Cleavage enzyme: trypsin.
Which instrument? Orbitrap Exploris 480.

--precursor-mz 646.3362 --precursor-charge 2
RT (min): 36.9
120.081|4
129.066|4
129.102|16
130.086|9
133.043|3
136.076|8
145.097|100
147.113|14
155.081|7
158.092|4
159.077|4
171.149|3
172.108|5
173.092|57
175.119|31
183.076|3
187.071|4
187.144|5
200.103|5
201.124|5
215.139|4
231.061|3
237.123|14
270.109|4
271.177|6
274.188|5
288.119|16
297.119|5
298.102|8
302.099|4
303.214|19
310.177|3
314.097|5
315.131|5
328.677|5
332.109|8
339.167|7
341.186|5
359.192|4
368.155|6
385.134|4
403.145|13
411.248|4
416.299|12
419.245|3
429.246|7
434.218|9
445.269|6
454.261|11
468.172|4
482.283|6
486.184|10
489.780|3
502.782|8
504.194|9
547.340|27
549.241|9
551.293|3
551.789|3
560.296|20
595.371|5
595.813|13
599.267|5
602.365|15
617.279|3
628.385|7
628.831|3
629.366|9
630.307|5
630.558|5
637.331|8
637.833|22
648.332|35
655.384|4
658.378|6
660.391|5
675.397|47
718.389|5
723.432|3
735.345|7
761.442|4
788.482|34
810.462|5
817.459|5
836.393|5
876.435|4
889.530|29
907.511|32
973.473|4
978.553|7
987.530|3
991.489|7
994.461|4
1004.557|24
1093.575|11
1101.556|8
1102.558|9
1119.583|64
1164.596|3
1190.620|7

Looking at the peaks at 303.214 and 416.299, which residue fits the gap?
The peaks are 113.085 apart, matching leucine or isoleucine (L/I) with residue mass 113.084.

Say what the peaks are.
147.11 [y1], 303.21 [y2], 416.30 [y3], 547.34 [y4], 675.40 [y5], 788.48 [y6], 889.53 [y7], 445.27 [y7^2], 1004.56 [y8], 502.78 [y8^2], 1119.58 [y9], 560.30 [y9^2], 1190.62 [y10], 595.81 [y10^2], 173.09 [b2], 288.12 [b3], 403.15 [b4], 504.19 [b5], 617.28 [b6], 129.10 [y1-H2O], 130.09 [y1-NH3], 987.53 [y8-NH3], 1102.56 [y9-NH3], 551.29 [y9-H2O^2], 155.08 [b2-H2O], 270.11 [b3-H2O], 385.13 [b4-H2O], 486.18 [b5-H2O], 599.27 [b6-H2O], 145.10 [a2], 637.33 [prec-H2O^2], 159.08 [int(AD-CO)], 187.07 [int(AD)], 187.14 [int(TL-CO)], 215.14 [int(TL)], 231.06 [int(DD)], 302.10 [int(ADD)], 314.10 [int(DDT-H2O)], 332.11 [int(DDT)], 551.79 [y9-H2O^2 isotope]

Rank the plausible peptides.
TADDTLQMIRK
Est. probability: 99%

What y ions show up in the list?
y1, y2, y3, y4, y5, y6, y7, y8, y9 and y10.

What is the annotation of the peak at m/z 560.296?
m/z 560.296 = y9^2; the last 9 residues (DDTLQMIRK), charge 2+.

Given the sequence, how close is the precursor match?
We calculate m/z 646.3374, so the error is -1.8 ppm.

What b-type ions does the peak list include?
b2, b3, b4, b5 and b6.